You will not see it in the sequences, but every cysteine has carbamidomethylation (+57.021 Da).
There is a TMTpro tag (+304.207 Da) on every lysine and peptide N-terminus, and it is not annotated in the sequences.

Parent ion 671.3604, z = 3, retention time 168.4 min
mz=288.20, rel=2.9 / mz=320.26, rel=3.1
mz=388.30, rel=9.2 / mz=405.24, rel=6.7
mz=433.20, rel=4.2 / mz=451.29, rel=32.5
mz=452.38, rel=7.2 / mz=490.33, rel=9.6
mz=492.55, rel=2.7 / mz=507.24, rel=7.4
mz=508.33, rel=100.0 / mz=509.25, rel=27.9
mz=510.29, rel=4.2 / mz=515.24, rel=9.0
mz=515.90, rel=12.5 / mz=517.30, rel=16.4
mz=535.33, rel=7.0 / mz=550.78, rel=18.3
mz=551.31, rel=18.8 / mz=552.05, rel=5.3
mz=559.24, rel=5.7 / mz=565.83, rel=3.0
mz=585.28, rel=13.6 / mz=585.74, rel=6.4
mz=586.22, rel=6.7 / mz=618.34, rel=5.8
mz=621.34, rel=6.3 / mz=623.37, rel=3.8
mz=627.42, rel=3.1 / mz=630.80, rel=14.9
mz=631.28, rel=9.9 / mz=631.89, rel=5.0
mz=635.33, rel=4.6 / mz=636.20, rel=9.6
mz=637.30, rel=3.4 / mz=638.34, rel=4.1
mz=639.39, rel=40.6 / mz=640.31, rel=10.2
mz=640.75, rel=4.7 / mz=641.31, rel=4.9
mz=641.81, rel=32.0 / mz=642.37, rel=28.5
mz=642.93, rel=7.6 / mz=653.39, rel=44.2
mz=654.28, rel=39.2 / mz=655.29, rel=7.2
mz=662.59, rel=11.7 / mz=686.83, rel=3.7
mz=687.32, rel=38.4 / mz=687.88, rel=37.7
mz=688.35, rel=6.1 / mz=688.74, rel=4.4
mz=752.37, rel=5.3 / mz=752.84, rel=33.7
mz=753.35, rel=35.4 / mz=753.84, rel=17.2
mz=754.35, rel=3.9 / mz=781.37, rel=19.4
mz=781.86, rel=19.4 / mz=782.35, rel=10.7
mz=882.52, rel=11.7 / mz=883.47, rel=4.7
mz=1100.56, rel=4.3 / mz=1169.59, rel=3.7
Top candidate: MVM[Oxidation]TVFACLMGK
Posterior probability: 60%
Not ruled out: M[Oxidation]VMTVFACLMGK, probability 40%
The peaks do not settle the modification site.
Precursor neutral mass: 2011.059 Da
Assignments (first sequence):
y1	451.29
y2	508.33
y3	639.39
y3^2+	320.26
y7^2+	565.83
b2	535.33
b5	882.52
b6^2+	515.24
b7	1100.56
b7^2+	550.78
b8^2+	630.80
b9^2+	687.32
b10^2+	753.35
b11^2+	781.37
y2-H2O	490.33
y3-H2O	621.34
b2-H2O	517.30
y1 13C	452.38
y2 13C	509.25
y3 13C	640.31
b5 13C	883.47

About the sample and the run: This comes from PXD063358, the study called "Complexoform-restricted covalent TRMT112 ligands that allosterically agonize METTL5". Biological source: Homo sapiens. Chemical proteomic (activity-based protein profiling) study of bicyclopyrrolidine acrylamide stereoprobes to find proteins they engage stereoselectively in human cancer cells, leading to a TRMT112 ligand that acts only in the METTL5 complex. These runs are fractions of one TMT multiplex from protein-directed ABPP in Ramos cells pretreated with non-alkyne competitors or DMSO and then with stereomatched alkyne probes. The peptides result from digestion with trypsin. Precursors were fragmented using CID. Fragment masses are of low resolution, good to about 0.5 m/z.